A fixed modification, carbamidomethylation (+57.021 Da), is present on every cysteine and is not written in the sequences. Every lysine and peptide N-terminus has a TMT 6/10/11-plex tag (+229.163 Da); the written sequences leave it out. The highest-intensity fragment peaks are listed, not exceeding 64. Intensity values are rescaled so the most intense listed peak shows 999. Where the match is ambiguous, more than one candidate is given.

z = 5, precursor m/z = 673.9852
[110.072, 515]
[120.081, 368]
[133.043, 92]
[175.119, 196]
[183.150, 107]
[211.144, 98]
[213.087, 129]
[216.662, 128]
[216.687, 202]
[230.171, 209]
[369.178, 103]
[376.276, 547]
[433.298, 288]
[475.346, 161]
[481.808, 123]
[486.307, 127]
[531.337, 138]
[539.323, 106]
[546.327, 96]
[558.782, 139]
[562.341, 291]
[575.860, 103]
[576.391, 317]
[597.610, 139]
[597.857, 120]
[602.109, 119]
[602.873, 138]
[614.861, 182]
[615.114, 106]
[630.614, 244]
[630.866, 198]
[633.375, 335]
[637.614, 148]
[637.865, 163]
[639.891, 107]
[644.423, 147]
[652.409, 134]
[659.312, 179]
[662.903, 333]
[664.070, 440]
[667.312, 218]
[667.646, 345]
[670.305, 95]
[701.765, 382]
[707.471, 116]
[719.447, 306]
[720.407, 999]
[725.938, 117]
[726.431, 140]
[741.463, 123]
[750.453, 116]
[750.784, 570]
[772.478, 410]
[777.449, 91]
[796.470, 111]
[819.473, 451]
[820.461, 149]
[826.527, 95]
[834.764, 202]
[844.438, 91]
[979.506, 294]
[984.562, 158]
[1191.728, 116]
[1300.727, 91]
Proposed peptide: KLFDELVVDKDLFHCVSFTIPR (confidence 99%)
Modifications: only the fixed ones | Elemental formula: C148[13C]12H252N33[15N]3O40S | Cleavages seen: 13 of 21 | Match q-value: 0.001 | Order not fixed by the main ion series: K1-D4, V8-D11, T19-P21
Annotated peaks: immonium H at 110.072 | immonium F at 120.081 | immonium C(cam) at 133.043 | y1+ at 175.119 | IP-CO internal at 183.150 | IP internal at 211.144 | intact tag at 230.171 | b4++ at 481.808 | y4+ at 486.307 | b5++ at 546.327 | y9++ at 558.782 | b6++ at 602.873 | y5+ at 633.375 | b7++ at 652.409 | b11+++ at 664.070 | b12+++ at 701.765 | y6+ at 720.407 | b9-H2O++ at 750.453 | b13+++ at 750.784 | b14+++ at 796.470 | y7+ at 819.473 | y8+ at 979.506
Probably co-isolated: SLTLQPDPIVVPGDVIVSAEGK, charge 4, m/z 673.90; its peaks: y1+ at 376.276 | y2+ at 433.298 | b3+ at 531.337 | y3+ at 562.341 | b4+ at 644.423 | b5+ at 772.478 | b7+ at 984.562 | y11+ at 1300.727

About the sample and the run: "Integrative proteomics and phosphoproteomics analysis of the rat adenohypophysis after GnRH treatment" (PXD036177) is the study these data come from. The sample derives from Rattus norvegicus. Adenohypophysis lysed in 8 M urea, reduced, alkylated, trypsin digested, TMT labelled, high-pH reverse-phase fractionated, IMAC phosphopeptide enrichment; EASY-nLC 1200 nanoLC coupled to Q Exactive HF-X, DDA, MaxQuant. Digestion protease: trypsin. Fragmentation was carried out by HCD.